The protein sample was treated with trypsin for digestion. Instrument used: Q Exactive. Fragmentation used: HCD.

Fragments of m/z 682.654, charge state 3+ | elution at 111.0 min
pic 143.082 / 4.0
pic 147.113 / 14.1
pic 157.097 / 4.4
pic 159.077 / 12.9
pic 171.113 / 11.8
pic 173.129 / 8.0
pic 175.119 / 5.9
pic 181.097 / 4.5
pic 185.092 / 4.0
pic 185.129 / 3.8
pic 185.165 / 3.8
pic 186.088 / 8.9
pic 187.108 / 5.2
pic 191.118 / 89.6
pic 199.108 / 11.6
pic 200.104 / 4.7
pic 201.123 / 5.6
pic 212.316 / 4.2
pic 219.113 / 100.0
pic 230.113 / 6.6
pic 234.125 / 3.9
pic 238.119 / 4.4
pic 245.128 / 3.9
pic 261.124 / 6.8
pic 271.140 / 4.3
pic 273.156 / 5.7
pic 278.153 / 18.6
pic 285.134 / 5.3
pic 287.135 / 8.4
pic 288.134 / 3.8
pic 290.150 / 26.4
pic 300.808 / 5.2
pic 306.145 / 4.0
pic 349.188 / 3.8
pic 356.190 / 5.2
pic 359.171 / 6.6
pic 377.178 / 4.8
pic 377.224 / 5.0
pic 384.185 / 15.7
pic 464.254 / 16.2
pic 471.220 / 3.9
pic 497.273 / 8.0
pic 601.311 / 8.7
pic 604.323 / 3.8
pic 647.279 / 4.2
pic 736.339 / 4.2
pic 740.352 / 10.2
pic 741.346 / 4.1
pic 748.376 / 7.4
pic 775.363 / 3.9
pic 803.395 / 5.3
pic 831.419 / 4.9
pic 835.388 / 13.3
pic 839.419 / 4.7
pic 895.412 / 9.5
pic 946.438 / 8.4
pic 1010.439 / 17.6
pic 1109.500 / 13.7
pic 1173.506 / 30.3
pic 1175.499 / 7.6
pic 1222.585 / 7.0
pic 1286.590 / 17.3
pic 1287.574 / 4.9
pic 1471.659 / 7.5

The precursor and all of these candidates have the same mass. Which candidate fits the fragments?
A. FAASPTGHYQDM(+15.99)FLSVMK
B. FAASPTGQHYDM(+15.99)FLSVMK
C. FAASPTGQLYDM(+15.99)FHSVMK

C = FAASPTGQLYDM(+15.99)FHSVMK. Matched b and y ions: 11 for A, 12 for B and 16 for C.

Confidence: confident
Marked peaks:
147.113 y(1)
278.153 y(2)
377.224 y(3)
464.254 y(4)
601.311 y(5)
748.376 y(6)
895.412 y(7)
1010.439 y(8)
1173.506 y(9)
1286.590 y(10)
1471.659 y(12)
736.339 y(12)++
835.388 y(14)++
219.113 b(2)
290.150 b(3)
377.178 b(4)
261.124 y(2)-NH3
831.419 y(7)-CH4SO
1222.585 y(10)-CH4SO
803.395 y(14)-CH4SO++
359.171 b(4)-H2O
191.118 a(2)
349.188 a(4)
143.082 internal AA
157.097 internal SP-CO
159.077 internal AS
171.113 internal PT-CO
181.097 internal PT-H2O
185.092 internal SP
186.088 internal GQ
187.108 internal SV
199.108 internal PT
230.113 internal AAS
285.134 internal FH
287.135 internal TGQ
384.185 internal PTGQ
497.273 internal PTGQL